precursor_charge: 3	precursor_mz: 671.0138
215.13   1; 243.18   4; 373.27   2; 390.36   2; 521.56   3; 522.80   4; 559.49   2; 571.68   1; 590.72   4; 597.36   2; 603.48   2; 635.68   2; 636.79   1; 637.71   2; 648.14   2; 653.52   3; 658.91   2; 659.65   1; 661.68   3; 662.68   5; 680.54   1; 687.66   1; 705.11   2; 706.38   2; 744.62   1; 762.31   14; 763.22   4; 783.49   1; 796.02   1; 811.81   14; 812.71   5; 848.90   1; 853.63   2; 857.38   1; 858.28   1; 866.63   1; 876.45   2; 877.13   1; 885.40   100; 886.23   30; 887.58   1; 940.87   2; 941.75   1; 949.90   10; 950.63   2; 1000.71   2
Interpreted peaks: y10 2+ = 648.14; y12 2+ = 762.31; y14 2+ = 885.40; y15 2+ = 949.90; b13 2+ or y13 2+ = 811.81
Best match: LEFVDIQEEYIKDELK
Reliability: firm
Mods: none | Calculated monoisotopic mass: 2010.0197 Da | Bond coverage: 4 of 15 | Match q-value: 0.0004 | Precursor neutral mass: 2010.020 Da

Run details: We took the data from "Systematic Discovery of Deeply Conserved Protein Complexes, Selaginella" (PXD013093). Source species: Selaginella moellendorffii. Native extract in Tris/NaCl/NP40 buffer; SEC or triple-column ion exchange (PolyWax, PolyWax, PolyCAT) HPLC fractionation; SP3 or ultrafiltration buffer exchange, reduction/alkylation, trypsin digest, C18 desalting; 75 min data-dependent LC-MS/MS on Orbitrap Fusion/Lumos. Recorded for this sample: run type: fraction series; material: green tissue; extract: native protein extract, size exclusion chromatography; fraction: SEC fraction 05. Protease used: trypsin. MS instrument: Orbitrap Fusion Lumos. The fragment scans are low resolution (about ±0.5 m/z).